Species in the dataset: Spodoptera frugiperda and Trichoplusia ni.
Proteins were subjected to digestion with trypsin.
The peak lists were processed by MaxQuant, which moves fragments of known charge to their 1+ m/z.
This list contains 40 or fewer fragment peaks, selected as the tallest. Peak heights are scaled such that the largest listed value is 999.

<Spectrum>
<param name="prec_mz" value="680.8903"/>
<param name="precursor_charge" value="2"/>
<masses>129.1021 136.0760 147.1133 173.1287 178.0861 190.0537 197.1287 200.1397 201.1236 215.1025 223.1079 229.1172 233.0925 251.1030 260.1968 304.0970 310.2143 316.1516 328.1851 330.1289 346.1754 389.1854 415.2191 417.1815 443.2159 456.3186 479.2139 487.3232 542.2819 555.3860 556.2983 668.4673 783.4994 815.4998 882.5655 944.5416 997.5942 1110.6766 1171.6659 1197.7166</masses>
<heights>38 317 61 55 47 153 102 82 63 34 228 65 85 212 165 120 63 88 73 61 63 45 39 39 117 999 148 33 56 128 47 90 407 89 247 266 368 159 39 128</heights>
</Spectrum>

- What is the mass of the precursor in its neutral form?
  Take the m/z, subtract 1.00728, multiply what remains by 2, and you get 1359.766 Da.

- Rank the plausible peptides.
  1) YSLDVDLVPVIK, probability 99%

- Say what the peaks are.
  147.1133 (y1) | 260.1968 (y2) | 456.3186 (y4) | 555.3860 (y5) | 668.4673 (y6) | 783.4994 (y7) | 882.5655 (y8) | 997.5942 (y9) | 1110.6766 (y10) | 1197.7166 (y11) | 251.1030 (b2) | 479.2139 (b4) | 129.1021 (y1-H2O) | 233.0925 (b2-H2O) | 346.1754 (b3-H2O) | 223.1079 (a2) | 173.1287 (int. SL-CO) | 197.1287 (int. VP) | 201.1236 (int. SL) | 215.1025 (int. DV) | 229.1172 (int. LD) | 310.2143 (int. LVP) | 316.1516 (int. SLD) | 328.1851 (int. LDV) | 330.1289 (int. DVD) | 415.2191 (int. SLDV) | 443.2159 (int. LDVD) | 136.0760 (imm. Y)

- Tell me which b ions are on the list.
  b2 and b4.